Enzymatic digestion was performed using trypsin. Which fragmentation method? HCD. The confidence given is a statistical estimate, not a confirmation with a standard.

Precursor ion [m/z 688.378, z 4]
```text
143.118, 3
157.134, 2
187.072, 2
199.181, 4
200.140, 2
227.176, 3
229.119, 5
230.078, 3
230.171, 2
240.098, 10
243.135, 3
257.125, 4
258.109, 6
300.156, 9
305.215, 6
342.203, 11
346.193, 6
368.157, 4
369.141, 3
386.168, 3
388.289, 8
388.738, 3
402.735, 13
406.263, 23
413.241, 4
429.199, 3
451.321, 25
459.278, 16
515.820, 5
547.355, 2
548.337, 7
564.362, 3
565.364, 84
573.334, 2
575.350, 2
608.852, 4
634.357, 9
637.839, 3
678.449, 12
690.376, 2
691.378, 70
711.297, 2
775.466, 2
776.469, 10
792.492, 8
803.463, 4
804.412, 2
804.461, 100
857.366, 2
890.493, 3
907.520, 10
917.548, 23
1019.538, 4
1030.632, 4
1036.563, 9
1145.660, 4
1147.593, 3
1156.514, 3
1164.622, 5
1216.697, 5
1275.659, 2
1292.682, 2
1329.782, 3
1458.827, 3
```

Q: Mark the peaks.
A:
ion	m/z
int DA	187.072
int II-CO	199.181
int II	227.176
int LD	229.119
int DN	230.078
int EQ-H2O	240.098
int LE	243.135
int QQ	257.125
int EQ	258.109
int LDA	300.156
cleaved tag	305.215
int ILD	342.203
int EQQ-H2O	368.157
int EQQ	386.168
b1	406.263
int ILDA	413.241
int DALE	429.199
y1	451.321
y2-H2O	547.355
y2-NH3	548.337
y2	565.364
b3	634.357
y8-H2O++	637.839
y3	678.449
b4	691.378
y4-NH3	775.466
a5	776.469
y4	792.492
b5	804.461
y5-NH3	890.493
y5	907.520
b6	917.548
y6-NH3	1019.538
b7	1030.632
y6	1036.563
b8	1145.660
y7-NH3	1147.593
y7	1164.622
b9	1216.697
y8-NH3	1275.659
y8	1292.682
b10	1329.782
b11	1458.827

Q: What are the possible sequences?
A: (tmtpro)-TPMGIILDALEQQEDNINK(tmtpro), probability 99%

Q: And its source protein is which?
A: PRA1 family protein 3 (Arl6ip5, Q8R5J9), residues 160 to 178.

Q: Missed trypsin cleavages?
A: None were missed.